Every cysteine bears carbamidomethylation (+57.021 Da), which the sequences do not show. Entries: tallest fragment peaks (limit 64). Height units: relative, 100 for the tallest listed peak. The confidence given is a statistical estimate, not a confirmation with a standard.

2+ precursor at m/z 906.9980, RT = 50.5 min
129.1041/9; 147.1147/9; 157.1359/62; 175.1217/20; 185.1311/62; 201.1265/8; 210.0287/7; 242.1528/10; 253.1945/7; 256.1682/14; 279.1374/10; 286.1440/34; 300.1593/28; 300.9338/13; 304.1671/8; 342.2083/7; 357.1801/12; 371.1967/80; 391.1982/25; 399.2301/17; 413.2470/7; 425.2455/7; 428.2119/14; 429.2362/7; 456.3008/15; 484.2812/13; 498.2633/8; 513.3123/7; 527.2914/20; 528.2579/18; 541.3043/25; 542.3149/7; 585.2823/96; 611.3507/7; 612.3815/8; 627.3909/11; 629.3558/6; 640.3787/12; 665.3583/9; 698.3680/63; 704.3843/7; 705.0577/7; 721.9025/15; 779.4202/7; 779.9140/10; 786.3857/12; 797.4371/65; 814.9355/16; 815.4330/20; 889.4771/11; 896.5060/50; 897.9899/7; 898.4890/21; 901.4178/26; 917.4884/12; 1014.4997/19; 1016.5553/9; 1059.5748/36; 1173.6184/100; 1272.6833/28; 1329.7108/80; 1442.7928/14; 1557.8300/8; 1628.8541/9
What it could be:
- AIADLGVNYVVIGHSER, 99%
PTMs: none; Calculated mass: 1811.9530 Da; Error: +15.7 ppm; Backbone bonds with an ion: 15 of 16; Protein: Triosephosphate isomerase (tpiA, A0A1D2K0X9); Precursor neutral mass: 1811.981 Da; Peptide ends: one end was not made by the enzyme
Peak labels: 175.12: y1, 304.17: y2, 391.20: y3, 528.26: y4, 585.28: y5, 698.37: y6, 797.44: y7, 896.51: y8, 1059.57: y9, 1173.62: y10, 1272.68: y11, 1329.71: y12, 665.36: y12++, 1442.79: y13, 721.90: y13++, 1557.83: y14, 1628.85: y15, 814.94: y15++, 185.13: b2, 256.17: b3, 371.20: b4, 484.28: b5, 541.30: b6, 640.38: b7, 917.49: b9, 1016.56: b10, 779.42: y7-H2O, 157.14: a2, 513.31: a6, 612.38: a7, 897.99: p-H2O++, 898.49: p-NH3++, 286.14: internal DLG, 300.16: internal IAD, 357.18: internal ADLG, 413.25: internal IADL, 815.43: y15++ isotope

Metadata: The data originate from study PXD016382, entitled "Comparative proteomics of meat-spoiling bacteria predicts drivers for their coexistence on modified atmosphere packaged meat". Experimental condition: material: bacterial cells; medium: meat simulation medium; time: exponential growth phase. The peptides result from digestion with trypsin. These are HCD spectra acquired on Q Exactive HF-X.